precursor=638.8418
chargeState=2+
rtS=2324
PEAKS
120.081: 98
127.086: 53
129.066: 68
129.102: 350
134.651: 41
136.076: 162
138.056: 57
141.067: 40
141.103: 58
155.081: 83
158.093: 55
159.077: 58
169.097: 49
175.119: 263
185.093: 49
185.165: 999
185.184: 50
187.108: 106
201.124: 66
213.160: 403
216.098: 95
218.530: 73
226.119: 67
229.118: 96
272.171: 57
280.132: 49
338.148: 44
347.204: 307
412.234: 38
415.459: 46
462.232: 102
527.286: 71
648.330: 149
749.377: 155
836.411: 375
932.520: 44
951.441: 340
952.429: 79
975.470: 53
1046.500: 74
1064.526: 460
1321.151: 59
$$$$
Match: VILDSTSVDTAR (99%)
Mods: none | Chemical formula: C53H93N15O21 | Bonds covered: 8 of 11 | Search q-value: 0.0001 | Order not shown by the fragments: V1-I2, S7-V8, T10-A11
Fragment annotation: y1 (175.119) | y3 (347.204) | y4 (462.232) | y6 (648.330) | y7 (749.377) | y8 (836.411) | y9 (951.441) | y10 (1064.526) | b2 (213.160) | y1-NH3 (158.093) | y10-H2O (1046.500) | a2 (185.165) | internal SV-H2O (169.097) | internal SV (187.108) | internal LD-CO (201.124) | internal LD (229.118)

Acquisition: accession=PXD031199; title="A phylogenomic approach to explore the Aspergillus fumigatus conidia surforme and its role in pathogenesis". Experimental condition: material: conidial surface peptides (trypsin shaving); medium: potato dextrose agar. Proteins were proteolysed with trypsin. Which instrument? Q Exactive HF.